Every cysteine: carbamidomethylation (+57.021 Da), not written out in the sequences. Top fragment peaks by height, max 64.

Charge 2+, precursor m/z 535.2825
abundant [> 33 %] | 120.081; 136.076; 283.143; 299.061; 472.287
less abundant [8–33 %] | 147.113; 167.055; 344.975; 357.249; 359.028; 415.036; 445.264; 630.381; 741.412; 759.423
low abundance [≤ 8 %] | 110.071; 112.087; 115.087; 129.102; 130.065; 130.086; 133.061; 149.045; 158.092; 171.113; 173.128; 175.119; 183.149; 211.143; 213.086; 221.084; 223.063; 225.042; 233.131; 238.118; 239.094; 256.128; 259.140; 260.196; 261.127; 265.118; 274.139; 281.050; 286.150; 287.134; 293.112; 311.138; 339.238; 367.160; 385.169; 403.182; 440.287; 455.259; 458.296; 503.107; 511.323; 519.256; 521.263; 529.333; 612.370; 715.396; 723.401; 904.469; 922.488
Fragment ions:
m/z 147.113: y_1+ +K
m/z 260.196: y_2+ +I
m/z 357.249: y_3+ +P
m/z 458.296: y_4+ +T
m/z 529.333: y_5+ +A
m/z 630.381: y_6+ +T
m/z 759.423: y_7+ +E
m/z 922.488: y_8+ +Y
m/z 311.138: b_2+ +FY
m/z 129.102: y_1-H2O+
m/z 130.086: y_1-NH3+
m/z 339.238: y_3-H2O+
m/z 440.287: y_4-H2O+
m/z 511.323: y_5-H2O+
m/z 612.370: y_6-H2O+
m/z 741.412: y_7-H2O+
m/z 904.469: y_8-H2O+
m/z 283.143: a_2+
m/z 183.149: PI-CO internal
m/z 211.143: PI internal
m/z 256.128: TAT-H2O internal
m/z 265.118: YE-CO internal
m/z 274.139: TAT internal
m/z 293.112: YE internal
m/z 403.182: ETAT internal
m/z 120.081: immonium F
m/z 136.076: immonium Y
Candidate: FYETATPIK
ID confidence: 0.99
Alternative assignments: none close
Modified residues: none; Formula: C51H76N10O15; Monoisotopic mass: 1068.5492 Da; Intensity explained: 51%; Cleavages seen: 8 of 8; Precursor neutral mass: 1068.550 Da

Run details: The proteins underwent trypsin digestion. The instrument was Q Exactive, and the fragmentation method was HCD.